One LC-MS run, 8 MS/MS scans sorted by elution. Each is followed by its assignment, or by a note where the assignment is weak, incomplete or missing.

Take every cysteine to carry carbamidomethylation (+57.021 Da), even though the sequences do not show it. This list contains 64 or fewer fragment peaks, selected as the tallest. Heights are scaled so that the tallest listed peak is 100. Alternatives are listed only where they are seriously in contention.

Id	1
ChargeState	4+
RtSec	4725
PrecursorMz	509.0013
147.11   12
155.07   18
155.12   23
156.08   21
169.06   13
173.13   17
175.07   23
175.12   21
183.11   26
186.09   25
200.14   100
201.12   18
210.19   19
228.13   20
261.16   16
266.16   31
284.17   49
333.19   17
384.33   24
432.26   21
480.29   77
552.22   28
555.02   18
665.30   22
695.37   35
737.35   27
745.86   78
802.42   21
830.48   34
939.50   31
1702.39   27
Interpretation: NLDSLGNEHNPFSQPVHK (confidence 90%)
Mods: none
Bond coverage: 8 of 17
Peak annotations: {"147.11": "y1", "173.13": "internal-SL-CO", "183.11": "internal-SL-H2O", "200.14": "a2", "201.12": "internal-SL", "228.13": "b2", "266.16": "y2-H2O", "284.17": "y2", "480.29": "y4", "695.37": "y6", "737.35": "y13-NH3++", "745.86": "y13++", "802.42": "y14++", "939.50": "y8"}

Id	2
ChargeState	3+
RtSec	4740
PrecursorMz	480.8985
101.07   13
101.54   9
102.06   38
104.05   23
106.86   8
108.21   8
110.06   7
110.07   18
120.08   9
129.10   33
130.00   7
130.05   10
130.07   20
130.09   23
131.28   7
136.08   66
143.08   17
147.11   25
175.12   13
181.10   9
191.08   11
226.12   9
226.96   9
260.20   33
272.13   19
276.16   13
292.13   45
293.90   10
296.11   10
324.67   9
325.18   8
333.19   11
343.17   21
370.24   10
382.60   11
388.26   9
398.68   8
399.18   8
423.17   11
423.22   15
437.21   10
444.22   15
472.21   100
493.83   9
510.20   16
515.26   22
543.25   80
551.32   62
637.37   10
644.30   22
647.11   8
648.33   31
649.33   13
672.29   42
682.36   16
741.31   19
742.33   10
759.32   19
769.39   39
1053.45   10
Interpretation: [+27.9949]-SRAEAESMYQIK (confidence 70%); S[+27.9949]RAEAESMYQIK (confidence 15%)
Peak annotations, taking the likeliest candidate: {"101.07": "immonium Q", "102.06": "immonium E", "104.05": "immonium M", "129.10": "y1-H2O", "130.09": "y1-NH3", "136.08": "immonium Y", "147.11": "y1", "260.20": "y2", "272.13": "b2", "276.16": "y4++", "292.13": "internal-YQ", "343.17": "b3", "370.24": "y3-H2O", "388.26": "y3", "423.17": "internal-MYQ", "444.22": "a4", "472.21": "b4", "510.20": "internal-SMYQ", "515.26": "a5", "543.25": "b5", "551.32": "y4", "644.30": "a6", "672.29": "b6", "682.36": "y5", "741.31": "b7-H2O", "759.32": "b7", "769.39": "y6"}

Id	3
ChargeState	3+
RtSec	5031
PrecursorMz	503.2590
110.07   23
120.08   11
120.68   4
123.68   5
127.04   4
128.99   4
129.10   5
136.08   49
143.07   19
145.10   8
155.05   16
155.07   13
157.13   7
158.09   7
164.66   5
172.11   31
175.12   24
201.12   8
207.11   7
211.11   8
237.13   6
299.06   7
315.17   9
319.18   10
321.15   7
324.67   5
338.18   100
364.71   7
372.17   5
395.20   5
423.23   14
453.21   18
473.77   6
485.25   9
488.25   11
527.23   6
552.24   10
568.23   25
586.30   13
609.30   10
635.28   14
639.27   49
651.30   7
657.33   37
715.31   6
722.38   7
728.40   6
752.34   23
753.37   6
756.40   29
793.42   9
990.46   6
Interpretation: TALHYAVLADDYR (confidence 99%)
Mods: none
Bond coverage: 9 of 12
Cleavage: one end was not made by the enzyme
Peak annotations: {"110.07": "immonium H", "136.08": "immonium Y", "145.10": "a2", "158.09": "y1-NH3", "175.12": "y1", "321.15": "y2-NH3", "338.18": "y2", "372.17": "internal-HYA", "423.23": "b4", "453.21": "y3", "485.25": "internal-ALHY", "568.23": "y4", "586.30": "b5", "639.27": "y5", "657.33": "b6", "728.40": "a7", "752.34": "y6", "756.40": "b7"}

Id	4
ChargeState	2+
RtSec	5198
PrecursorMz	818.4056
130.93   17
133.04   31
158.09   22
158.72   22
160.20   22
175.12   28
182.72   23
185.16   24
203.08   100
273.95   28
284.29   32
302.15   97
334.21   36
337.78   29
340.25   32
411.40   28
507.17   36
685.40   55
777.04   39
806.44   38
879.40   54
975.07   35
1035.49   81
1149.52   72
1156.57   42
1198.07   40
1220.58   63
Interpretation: MAVLANGVM[+15.9949]NSLQDR via the M+1 peak (confidence 99%)
Mods: oxidation on M9
Bond coverage: 7 of 14
Peak annotations: {"158.09": "y1-NH3", "175.12": "y1", "203.08": "b2", "302.15": "b3", "879.40": "y7", "1035.49": "y9", "1149.52": "y10", "1156.57": "y11-CH4SO", "1220.58": "y11"}

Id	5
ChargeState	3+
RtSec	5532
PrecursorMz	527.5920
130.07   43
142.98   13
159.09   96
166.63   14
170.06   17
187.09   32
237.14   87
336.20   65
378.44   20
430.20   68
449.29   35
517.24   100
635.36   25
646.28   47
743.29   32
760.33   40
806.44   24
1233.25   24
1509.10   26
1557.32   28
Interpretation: VHVLWWNESAD[-18.0106]SR (confidence 70%); VHVLWWNESADS[-18.0106]R (confidence 15%)
Peak annotations, taking the likeliest candidate: {"159.09": "immonium W", "237.14": "b2", "336.20": "b3", "430.20": "y4", "449.29": "b4", "517.24": "y5", "635.36": "b5", "646.28": "y6", "743.29": "y7-NH3", "760.33": "y7"}

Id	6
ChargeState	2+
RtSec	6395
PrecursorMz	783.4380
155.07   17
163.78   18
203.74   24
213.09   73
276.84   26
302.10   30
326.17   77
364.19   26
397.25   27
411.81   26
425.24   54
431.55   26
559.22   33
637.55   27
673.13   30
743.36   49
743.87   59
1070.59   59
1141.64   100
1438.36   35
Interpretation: PDLVAQNIDVVLNR (confidence 90%)
Mods: none
Bond coverage: 4 of 13
Cleavage: one end was not made by the enzyme
Peak annotations: {"213.09": "b2", "326.17": "b3", "397.25": "a4", "425.24": "b4", "1070.59": "y9", "1141.64": "y10"}

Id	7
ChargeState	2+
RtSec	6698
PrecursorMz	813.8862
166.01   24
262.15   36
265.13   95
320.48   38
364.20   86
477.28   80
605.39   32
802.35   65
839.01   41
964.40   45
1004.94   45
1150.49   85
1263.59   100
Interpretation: [+27.9949]-VHVLWWNESADSR (confidence 40%)
Peak annotations: {"262.15": "y2", "265.13": "b2", "364.20": "b3", "477.28": "b4", "964.40": "y8", "1150.49": "y9"}

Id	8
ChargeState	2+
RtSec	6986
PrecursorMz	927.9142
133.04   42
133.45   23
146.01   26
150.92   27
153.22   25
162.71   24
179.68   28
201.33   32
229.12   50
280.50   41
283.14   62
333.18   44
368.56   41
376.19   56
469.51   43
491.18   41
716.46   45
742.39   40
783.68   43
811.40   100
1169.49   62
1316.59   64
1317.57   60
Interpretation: IDFYFDENPYFE[+14.0157]NK (confidence 35%)
Peak annotations: {"229.12": "b2", "376.19": "b3", "811.40": "y6", "1316.59": "y10"}

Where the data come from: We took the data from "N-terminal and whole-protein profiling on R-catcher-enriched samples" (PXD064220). In terms of species, the sample is from Homo sapiens. Sample details: material: cell line lysate, R-catcher-enriched proteins; treatment: R-catcher pull-down (N-terminal arginylation binder); extract: whole-protein tryptic digest, high-pH RPLC fractionated; fraction: high-pH fraction 03. Digestion protease: trypsin. Acquired on Q Exactive with HCD.